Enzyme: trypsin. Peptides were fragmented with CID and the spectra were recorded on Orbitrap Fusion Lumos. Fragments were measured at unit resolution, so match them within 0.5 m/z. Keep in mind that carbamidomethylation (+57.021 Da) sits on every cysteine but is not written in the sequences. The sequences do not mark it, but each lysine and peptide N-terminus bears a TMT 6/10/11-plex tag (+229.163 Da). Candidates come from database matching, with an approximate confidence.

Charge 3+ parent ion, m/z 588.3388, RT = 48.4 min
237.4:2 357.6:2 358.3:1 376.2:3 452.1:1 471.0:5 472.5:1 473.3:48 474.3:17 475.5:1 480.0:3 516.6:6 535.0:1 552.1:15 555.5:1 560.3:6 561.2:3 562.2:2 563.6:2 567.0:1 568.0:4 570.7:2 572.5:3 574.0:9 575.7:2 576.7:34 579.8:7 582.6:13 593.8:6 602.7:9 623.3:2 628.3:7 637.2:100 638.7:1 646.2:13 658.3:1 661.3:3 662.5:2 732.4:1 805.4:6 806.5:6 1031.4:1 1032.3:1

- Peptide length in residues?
  12 residues in total.

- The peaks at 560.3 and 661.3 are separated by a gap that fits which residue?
  That is a gap of 101.0, so it matches threonine (T) (residue mass 101.0).

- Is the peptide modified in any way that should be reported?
  Modifications to report: none.

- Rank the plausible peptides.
  LISDFPEATSPK - 99%

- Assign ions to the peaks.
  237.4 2 ?
357.6 2 ?
358.3 1 ?
376.2 3 y1
452.1 1 ?
471.0 5 ?
472.5 1 ?
473.3 48 y2
474.3 17 y2 M+1
475.5 1 ?
480.0 3 y7²⁺
516.6 6 ?
535.0 1 ?
552.1 15 b8²⁺
555.5 1 ?
560.3 6 y3
561.2 3 y3 M+1
562.2 2 ?
563.6 2 ?
567.0 1 ?
568.0 4 ?
570.7 2 ?
572.5 3 ?
574.0 9 ?
575.7 2 ?
576.7 34 ?
579.8 7 ?
582.6 13 precursor-H2O³⁺
593.8 6 ?
602.7 9 b9²⁺
623.3 2 ?
628.3 7 ?
637.2 100 b10-H2O²⁺
638.7 1 ?
646.2 13 b10²⁺
658.3 1 b4
661.3 3 y4
662.5 2 ?
732.4 1 y5
805.4 6 b5
806.5 6 ?
1031.4 1 ?
1032.3 1 ?

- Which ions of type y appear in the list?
  y1, y2, y3, y4, y5 and y7.

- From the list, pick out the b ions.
  b4, b5, b8, b9 and b10.

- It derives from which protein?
  Kininogen-1 (Kng1, O08677), residues 619 to 630.